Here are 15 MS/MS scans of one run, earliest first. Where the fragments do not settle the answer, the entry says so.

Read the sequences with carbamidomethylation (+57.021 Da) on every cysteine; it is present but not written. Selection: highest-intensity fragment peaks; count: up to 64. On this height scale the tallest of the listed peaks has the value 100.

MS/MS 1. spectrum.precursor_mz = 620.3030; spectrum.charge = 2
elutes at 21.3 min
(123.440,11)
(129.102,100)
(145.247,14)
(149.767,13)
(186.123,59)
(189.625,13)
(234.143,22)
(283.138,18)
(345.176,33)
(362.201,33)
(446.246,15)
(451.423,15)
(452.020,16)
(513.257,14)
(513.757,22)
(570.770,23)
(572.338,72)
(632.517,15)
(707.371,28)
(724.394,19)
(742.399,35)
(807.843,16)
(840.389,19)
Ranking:
- VDGKTS[Phospho]PIQSK | 0.95
Chemical formula: C49H87N14O21P | Theoretical neutral mass: 1238.5908 Da | Share of listed intensity explained: 66% | Taxon: Homo sapiens | Order taken from the database: G3-K4, T5-S6, P7-I8, S10-K11
Labelled peaks: 129.102 = y1-H2O, 572.338 = y5, 186.123 = int GK, 742.399 = y7-H3PO4, 362.201 = y3, 345.176 = y3-NH3, 570.770 = y10^2+, 234.143 = y2, 840.389 = y7, 513.257 = y9^2+

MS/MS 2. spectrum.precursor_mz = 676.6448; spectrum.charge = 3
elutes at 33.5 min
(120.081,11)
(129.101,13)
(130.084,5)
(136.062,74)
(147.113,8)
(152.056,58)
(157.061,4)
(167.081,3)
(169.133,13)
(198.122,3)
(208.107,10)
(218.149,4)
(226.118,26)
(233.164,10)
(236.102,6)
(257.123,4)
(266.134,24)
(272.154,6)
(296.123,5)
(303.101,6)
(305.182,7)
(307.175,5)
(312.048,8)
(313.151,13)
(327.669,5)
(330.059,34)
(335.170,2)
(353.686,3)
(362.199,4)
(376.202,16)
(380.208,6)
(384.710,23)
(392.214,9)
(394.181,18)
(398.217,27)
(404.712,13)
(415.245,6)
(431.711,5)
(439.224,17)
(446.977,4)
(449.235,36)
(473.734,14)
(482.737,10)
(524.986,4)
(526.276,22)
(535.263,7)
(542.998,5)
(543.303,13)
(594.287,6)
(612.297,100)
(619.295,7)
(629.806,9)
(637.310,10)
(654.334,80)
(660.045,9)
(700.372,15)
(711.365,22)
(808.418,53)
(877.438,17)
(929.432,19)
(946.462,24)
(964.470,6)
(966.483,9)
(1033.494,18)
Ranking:
- FIHQQPQSSS[Phospho]PVYGSSAK | 0.98
Chemical formula: C86H131N24O31P | Theoretical neutral mass: 2026.9150 Da | Share of listed intensity explained: 56% | Taxon: Homo sapiens | Order taken from the database: F1-H3, P6-S8, S9-S10
Labelled peaks: 612.297 = y6, 654.334 = b5, 808.418 = y8, 449.235 = y5, 398.217 = b3, 226.118 = int QP, 711.365 = y7, 526.276 = b4, 394.181 = int HQQ, 877.438 = y9-H3PO4, 439.224 = y9-H3PO4^2+, 404.712 = y8^2+, 129.101 = y1-H2O, 313.151 = int PQS, 120.081 = F immonium, 637.310 = b5-NH3, 233.164 = a2, 482.737 = y10-H3PO4^2+, 966.483 = b8, 392.214 = y4, 147.113 = y1, 305.182 = y3, 964.470 = y10-H3PO4, 594.287 = y6-H2O, 380.208 = b3-H2O, 431.711 = b7-NH3^2+, 327.669 = b5^2+, 130.084 = y1-NH3, 218.149 = y2, 257.123 = int QQ, 198.122 = int QP-CO

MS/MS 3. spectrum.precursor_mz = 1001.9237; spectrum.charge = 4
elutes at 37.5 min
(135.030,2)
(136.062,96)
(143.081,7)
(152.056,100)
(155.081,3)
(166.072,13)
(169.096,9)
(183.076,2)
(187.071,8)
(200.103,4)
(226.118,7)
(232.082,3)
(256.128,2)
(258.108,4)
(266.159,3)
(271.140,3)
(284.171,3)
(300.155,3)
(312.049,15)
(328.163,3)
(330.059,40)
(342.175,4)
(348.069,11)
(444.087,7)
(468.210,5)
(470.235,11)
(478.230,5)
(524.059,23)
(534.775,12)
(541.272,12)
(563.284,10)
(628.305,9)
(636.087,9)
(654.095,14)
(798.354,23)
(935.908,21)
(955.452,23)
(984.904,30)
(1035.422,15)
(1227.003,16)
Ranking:
- AAAGAQASQAQLGEAAGPASETPAGTES[Phospho]PHSSAS[Phospho]PCQEHK | 0.35
- AAAGAQASQAQLGEAAGPASETPAGTESPHSS[Phospho]AS[Phospho]PCQEHK | 0.10
- AAAGAQASQAQLGEAAGPASETPAGTES[Phospho]PHSS[Phospho]ASPCQEHK | 0.05
- AAAGAQASQAQLGEAAGPASETPAGTESPHS[Phospho]SAS[Phospho]PCQEHK | 0.05
- something else | 0.45
These differ only in where the modification sits.
Labelled peaks for the leading candidate: 984.904 = y18-H3PO4^2+, 798.354 = y6, 955.452 = b11, 1035.422 = y19-H3PO4^2+, 541.272 = b7, 470.235 = b6, 628.305 = b8, 226.118 = int AGP, 143.081 = b2, 258.108 = int GEA, 342.175 = b5, 200.103 = int AAG, 271.140 = b4, 284.171 = y2, 266.159 = y2-H2O, 328.163 = int QAQ, 300.155 = int LGE, 256.128 = int PAS

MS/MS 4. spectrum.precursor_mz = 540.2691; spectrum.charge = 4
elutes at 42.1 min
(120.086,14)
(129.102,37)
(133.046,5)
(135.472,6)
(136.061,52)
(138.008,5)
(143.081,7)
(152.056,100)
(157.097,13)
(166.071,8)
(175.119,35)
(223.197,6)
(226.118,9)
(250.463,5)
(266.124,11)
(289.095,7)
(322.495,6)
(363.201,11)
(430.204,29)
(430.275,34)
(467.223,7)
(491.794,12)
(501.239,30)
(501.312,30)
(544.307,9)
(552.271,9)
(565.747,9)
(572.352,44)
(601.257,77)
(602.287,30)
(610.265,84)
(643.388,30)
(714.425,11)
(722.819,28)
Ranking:
- HGAPS[Phospho]PSHPISAPQAAAAAALR | 0.75
- HGAPSPS[Phospho]HPISAPQAAAAAALR | 0.10
- something else | 0.15
These differ only in where the modification sits.
Taxon: Homo sapiens
Labelled peaks for the leading candidate: 610.265 = b12^2+, 601.257 = b12-H2O^2+, 572.352 = y6, 175.119 = y1, 430.275 = y4, 501.312 = y5, 643.388 = y7, 722.819 = b14^2+, 714.425 = y8, 266.124 = b3, 565.747 = b11-H2O^2+, 226.118 = int PQ, 143.081 = int AA

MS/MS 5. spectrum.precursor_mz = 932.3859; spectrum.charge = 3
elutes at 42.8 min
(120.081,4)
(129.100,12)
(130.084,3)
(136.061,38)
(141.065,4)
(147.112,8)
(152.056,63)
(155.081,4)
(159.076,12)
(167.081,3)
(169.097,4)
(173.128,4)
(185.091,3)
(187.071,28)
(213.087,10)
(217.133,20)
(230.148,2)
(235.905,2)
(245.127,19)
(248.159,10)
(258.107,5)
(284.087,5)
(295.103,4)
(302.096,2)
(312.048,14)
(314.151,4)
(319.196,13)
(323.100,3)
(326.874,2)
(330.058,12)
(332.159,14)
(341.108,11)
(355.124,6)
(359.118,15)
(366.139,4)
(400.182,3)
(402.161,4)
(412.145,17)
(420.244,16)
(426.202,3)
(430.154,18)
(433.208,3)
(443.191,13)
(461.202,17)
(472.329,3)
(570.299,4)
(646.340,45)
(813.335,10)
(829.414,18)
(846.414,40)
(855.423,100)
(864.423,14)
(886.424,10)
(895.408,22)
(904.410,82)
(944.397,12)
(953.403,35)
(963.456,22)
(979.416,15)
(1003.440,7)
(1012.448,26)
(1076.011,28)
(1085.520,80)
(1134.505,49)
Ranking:
- GEGDAPFSEPGTTSTQRPS[Phospho]S[Phospho]PETATK | 0.50
- GEGDAPFSEPGTTS[Phospho]TQRPSS[Phospho]PETATK | 0.15
- GEGDAPFSEPGTT[Phospho]STQRPSS[Phospho]PETATK | 0.10
- GEGDAPFSEPGT[Phospho]TSTQRPSS[Phospho]PETATK | 0.10
- something else | 0.15
These differ only in where the modification sits.
Labelled peaks for the leading candidate: 904.410 = y17-H3PO4^2+, 1134.505 = y21-H3PO4^2+, 646.340 = y6, 953.403 = y17^2+, 187.071 = b2, 1012.448 = y19-H3PO4^2+, 430.154 = b5, 412.145 = b5-H2O, 461.202 = int PFSE, 420.244 = y4, 979.416 = y9-H3PO4, 359.118 = b4, 332.159 = int PFS, 319.196 = y3, 129.100 = y1-H2O, 159.076 = a2, 944.397 = y17-H2O^2+, 341.108 = b4-H2O, 813.335 = y7, 248.159 = y2, 147.112 = y1, 284.087 = int EGD-H2O, 402.161 = a5, 120.081 = F immonium, 314.151 = int PFS-H2O, 130.084 = y1-NH3, 302.096 = int EGD, 230.148 = y2-H2O

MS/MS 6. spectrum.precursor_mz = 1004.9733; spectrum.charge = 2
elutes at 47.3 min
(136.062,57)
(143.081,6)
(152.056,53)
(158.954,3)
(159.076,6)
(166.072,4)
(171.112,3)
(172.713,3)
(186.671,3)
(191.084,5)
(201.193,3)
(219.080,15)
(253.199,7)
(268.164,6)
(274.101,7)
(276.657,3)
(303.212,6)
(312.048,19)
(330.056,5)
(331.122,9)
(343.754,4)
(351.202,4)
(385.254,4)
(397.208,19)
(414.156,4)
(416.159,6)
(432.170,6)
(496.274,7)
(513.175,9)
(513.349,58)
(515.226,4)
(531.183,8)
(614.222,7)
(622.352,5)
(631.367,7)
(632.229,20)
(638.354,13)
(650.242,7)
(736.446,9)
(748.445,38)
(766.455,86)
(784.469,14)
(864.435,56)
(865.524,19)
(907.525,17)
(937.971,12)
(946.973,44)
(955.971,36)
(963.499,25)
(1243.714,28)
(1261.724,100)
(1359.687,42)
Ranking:
- SMGTGDTPGLEVPSS[Phospho]PLRK | 0.85
- something else | 0.15
Chemical formula: C81H138N23O32PS | Theoretical neutral mass: 2007.9337 Da | Share of listed intensity explained: 59% | Taxon: Homo sapiens | Order taken from the database: S1-M2, G3-T7, P8-E11, P13-S15, P16-L17, R18-K19
Labelled peaks: 1261.724 = y12-H3PO4, 766.455 = y7-H3PO4, 513.349 = y4, 864.435 = y7, 1359.687 = y12, 955.971 = p-H3PO4^2+, 963.499 = y8, 632.229 = b7-H2O, 865.524 = y8-H3PO4, 397.208 = int PGLE, 219.080 = b2, 331.122 = int GTGD, 531.183 = b6-H2O, 496.274 = int PGLEV, 274.101 = int TGD, 631.367 = y12-H3PO4^2+, 650.242 = b7, 268.164 = int PGL, 303.212 = y2, 159.076 = int GT, 416.159 = b5-H2O, 191.084 = a2, 171.112 = int GL

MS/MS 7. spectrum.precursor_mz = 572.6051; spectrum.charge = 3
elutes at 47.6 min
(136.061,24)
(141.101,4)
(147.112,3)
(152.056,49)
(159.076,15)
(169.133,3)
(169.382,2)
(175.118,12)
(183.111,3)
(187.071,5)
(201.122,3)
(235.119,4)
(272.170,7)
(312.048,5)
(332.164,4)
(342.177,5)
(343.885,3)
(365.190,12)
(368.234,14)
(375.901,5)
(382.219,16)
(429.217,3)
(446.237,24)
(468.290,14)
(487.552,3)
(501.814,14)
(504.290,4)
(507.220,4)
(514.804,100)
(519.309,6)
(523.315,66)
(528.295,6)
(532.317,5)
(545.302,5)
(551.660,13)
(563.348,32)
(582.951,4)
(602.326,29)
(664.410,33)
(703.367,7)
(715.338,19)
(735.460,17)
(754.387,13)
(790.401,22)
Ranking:
- AQS[Phospho]PSYVISTGVSPSR | 0.45
- AQSPSY[Phospho]VISTGVSPSR | 0.40
- something else | 0.15
These differ only in where the modification sits.
Taxon: Homo sapiens
Labelled peaks for the leading candidate: 602.326 = y6, 446.237 = y4, 790.401 = y8, 715.338 = b7-H3PO4, 175.118 = y1, 703.367 = y7, 545.302 = y5, 342.177 = y3-NH3

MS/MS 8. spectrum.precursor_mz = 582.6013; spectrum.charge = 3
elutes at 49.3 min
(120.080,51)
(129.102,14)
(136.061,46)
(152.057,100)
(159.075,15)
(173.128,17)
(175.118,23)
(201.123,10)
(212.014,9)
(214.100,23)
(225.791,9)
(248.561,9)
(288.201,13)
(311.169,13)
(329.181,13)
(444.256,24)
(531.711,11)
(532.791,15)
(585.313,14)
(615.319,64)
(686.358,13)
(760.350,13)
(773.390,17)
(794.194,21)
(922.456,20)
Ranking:
- AGSLQLSSMSAGNSS[Phospho]LR | 0.60
- AGSLQLSSMSAGNS[Phospho]SLR | 0.30
These differ only in where the modification sits.
Taxon: Homo sapiens
Labelled peaks for the leading candidate: 615.319 = y6-H3PO4, 444.256 = y4-H3PO4, 175.118 = y1, 773.390 = y8-H3PO4, 288.201 = y2, 686.358 = y7-H3PO4, 311.169 = b4-H2O, 329.181 = b4

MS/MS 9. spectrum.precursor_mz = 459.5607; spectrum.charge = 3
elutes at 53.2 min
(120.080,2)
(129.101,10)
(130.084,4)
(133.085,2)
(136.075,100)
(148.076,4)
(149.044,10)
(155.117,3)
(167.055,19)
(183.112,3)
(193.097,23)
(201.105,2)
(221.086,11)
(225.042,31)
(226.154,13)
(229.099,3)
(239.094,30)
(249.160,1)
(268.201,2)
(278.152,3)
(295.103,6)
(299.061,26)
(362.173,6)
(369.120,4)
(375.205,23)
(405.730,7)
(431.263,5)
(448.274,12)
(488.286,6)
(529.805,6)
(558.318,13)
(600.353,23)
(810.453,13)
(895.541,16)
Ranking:
- YGYLS[Phospho]LPKPMK | 0.95
Chemical formula: C62H98N13O18PS | Theoretical neutral mass: 1375.6611 Da | Share of listed intensity explained: 57% | Taxon: Homo sapiens | Order taken from the database: Y1-L6, P7-K8, M10-K11
Labelled peaks: 136.075 = Y immonium, 193.097 = a2, 600.353 = y5, 375.205 = y3, 895.541 = y8-H3PO4, 558.318 = y10-H3PO4^2+, 226.154 = int PK, 448.274 = y8-H3PO4^2+, 129.101 = y1-H2O, 529.805 = y9-H3PO4^2+, 130.084 = y1-NH3, 278.152 = y2, 229.099 = int PM, 201.105 = int PM-CO

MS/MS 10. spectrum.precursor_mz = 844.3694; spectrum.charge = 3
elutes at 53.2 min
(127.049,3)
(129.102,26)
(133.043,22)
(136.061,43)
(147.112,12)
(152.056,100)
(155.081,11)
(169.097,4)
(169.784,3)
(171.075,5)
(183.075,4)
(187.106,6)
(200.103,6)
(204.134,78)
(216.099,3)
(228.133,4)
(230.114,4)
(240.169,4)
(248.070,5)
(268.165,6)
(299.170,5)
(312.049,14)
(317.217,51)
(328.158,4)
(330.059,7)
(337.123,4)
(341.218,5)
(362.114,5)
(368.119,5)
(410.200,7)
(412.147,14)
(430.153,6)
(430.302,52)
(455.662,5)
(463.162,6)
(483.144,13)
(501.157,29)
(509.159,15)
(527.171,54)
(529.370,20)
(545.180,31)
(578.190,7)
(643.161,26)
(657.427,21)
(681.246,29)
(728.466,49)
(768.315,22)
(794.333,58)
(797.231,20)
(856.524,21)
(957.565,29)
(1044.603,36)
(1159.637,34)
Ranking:
- TS[Phospho]GSDDPGICSNTDSTQAQVLLGK | 0.55
- T[Phospho]SGSDDPGICSNTDSTQAQVLLGK | 0.25
- TSGS[Phospho]DDPGICSNTDSTQAQVLLGK | 0.20
These differ only in where the modification sits.
Taxon: Homo sapiens
Labelled peaks for the leading candidate: 204.134 = y2, 430.302 = y4, 317.217 = y3, 728.466 = y7, 1044.603 = y10, 1159.637 = y11, 545.180 = b6-H3PO4, 957.565 = y9, 643.161 = b6, 129.102 = y1-H2O, 133.043 = C(cam) immonium, 856.524 = y8, 657.427 = y6, 797.231 = b8, 529.370 = y5, 147.112 = y1, 155.081 = int PG, 200.103 = int QA, 187.106 = y2-NH3, 268.165 = int PGI, 463.162 = int CSNT, 430.153 = b5-H3PO4, 171.075 = b2-H3PO4, 341.218 = int QVL, 362.114 = int CSN, 299.170 = int AQV, 248.070 = int CS, 230.114 = int TQ, 228.133 = int QV, 216.099 = int NT

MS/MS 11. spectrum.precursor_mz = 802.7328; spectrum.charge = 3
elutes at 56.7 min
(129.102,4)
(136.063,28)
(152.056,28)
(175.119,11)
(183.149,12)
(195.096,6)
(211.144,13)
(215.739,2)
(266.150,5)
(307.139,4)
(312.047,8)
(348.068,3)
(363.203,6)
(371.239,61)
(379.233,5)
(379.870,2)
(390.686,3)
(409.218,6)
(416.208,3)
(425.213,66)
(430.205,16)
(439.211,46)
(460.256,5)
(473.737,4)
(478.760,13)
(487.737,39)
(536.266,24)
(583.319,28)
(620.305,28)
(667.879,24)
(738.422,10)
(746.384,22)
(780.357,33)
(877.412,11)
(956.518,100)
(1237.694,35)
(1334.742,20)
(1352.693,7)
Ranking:
- HGLTSGSAS[Phospho]PPPPALPLYPDPVR | 0.75
- HGLTSGS[Phospho]ASPPPPALPLYPDPVR | 0.15
- HGLTS[Phospho]GSASPPPPALPLYPDPVR | 0.10
These differ only in where the modification sits.
Taxon: Homo sapiens
Labelled peaks for the leading candidate: 956.518 = y8, 371.239 = y3, 439.211 = b10-H3PO4^2+, 487.737 = b11-H3PO4^2+, 1237.694 = y11, 780.357 = b9-H3PO4, 583.319 = y5, 620.305 = b14-H3PO4^2+, 536.266 = b12-H3PO4^2+, 667.879 = y12^2+, 746.384 = y6, 1334.742 = y12, 211.144 = int LP, 478.760 = y8^2+, 183.149 = int LP-CO, 175.119 = y1, 877.412 = b10-H3PO4, 1352.693 = b15-H3PO4, 409.218 = b4, 363.203 = int PPPA, 379.233 = int PPAL, 266.150 = int PPA, 460.256 = int PPPPA, 390.686 = b9-H3PO4^2+

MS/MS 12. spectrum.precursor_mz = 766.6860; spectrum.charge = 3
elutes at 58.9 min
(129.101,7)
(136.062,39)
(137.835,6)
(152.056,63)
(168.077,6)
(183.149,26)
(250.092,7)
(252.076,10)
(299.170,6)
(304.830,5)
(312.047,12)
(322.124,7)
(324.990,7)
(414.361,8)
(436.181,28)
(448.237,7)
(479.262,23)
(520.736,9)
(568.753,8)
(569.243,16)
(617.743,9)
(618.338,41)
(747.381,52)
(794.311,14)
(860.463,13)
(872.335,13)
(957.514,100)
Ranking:
- QGMSMRES[Phospho]PVSAPLEGLICR | 0.65
- QGMSMRESPVS[Phospho]APLEGLICR | 0.15
- QGMS[Phospho]MRESPVSAPLEGLICR | 0.10
These differ only in where the modification sits.
Taxon: Homo sapiens
Labelled peaks for the leading candidate: 957.514 = y8, 747.381 = y6, 618.338 = y5, 479.262 = y8^2+, 860.463 = y7, 448.237 = y3, 168.077 = y2^2+

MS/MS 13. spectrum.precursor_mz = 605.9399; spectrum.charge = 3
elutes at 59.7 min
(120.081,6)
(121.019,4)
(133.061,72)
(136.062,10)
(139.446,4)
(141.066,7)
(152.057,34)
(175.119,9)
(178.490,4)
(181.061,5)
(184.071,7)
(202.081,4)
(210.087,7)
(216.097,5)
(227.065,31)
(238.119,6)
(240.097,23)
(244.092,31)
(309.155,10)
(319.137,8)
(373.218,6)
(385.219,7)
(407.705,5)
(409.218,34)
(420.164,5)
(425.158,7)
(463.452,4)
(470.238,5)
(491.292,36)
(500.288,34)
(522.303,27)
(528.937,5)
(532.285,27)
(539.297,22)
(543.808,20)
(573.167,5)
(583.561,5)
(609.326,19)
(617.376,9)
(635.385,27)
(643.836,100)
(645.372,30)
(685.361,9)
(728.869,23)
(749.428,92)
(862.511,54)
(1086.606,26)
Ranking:
- DQSTS[Phospho]MSHINLLFSR | 0.75
- DQS[Phospho]TSMSHINLLFSR | 0.15
- DQST[Phospho]SMSHINLLFSR | 0.10
These differ only in where the modification sits.
Taxon: Homo sapiens
Labelled peaks for the leading candidate: 643.836 = y11-H3PO4^2+, 749.428 = y6, 862.511 = y7, 409.218 = y3, 500.288 = y8^2+, 227.065 = b2-NH3, 244.092 = b2, 635.385 = y5, 522.303 = y4, 1086.606 = y9, 543.808 = y9^2+, 609.326 = y10^2+, 175.119 = y1, 617.376 = y5-H2O, 120.081 = F immonium, 216.097 = a2

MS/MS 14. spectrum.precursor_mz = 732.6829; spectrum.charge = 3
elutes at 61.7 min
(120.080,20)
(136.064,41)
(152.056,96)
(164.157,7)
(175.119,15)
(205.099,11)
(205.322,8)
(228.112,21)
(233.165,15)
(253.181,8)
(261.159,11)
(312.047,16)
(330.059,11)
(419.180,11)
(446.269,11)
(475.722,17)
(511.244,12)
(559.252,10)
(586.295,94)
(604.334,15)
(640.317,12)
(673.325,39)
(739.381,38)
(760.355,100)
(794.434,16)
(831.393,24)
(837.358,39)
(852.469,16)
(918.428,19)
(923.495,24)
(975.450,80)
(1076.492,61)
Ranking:
- TMS[Phospho]PIQVLAVTGSASSPEQGR | 0.50
- T[Phospho]MSPIQVLAVTGSASSPEQGR | 0.45
These differ only in where the modification sits.
Taxon: Homo sapiens
Labelled peaks for the leading candidate: 760.355 = y7, 586.295 = y5, 975.450 = y10, 1076.492 = y11, 837.358 = b7, 673.325 = y6, 739.381 = b7-H3PO4, 831.393 = y8, 923.495 = b9-H3PO4, 918.428 = y9, 852.469 = b8-H3PO4, 175.119 = y1, 640.317 = b6-H3PO4, 205.099 = a2

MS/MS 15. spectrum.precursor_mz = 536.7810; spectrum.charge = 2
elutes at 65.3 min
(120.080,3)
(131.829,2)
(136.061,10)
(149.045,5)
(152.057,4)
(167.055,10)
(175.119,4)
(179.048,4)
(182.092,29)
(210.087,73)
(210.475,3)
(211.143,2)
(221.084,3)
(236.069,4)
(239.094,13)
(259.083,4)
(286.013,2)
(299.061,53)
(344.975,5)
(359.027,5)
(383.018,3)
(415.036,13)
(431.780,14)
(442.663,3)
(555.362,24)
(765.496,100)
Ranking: unidentified

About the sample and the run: The sample analysed here came from Homo sapiens. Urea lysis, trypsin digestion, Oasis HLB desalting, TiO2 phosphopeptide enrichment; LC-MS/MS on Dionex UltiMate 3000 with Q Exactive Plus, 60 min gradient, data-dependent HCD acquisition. The peptides come from proteins digested with trypsin. Acquired on Q Exactive Plus.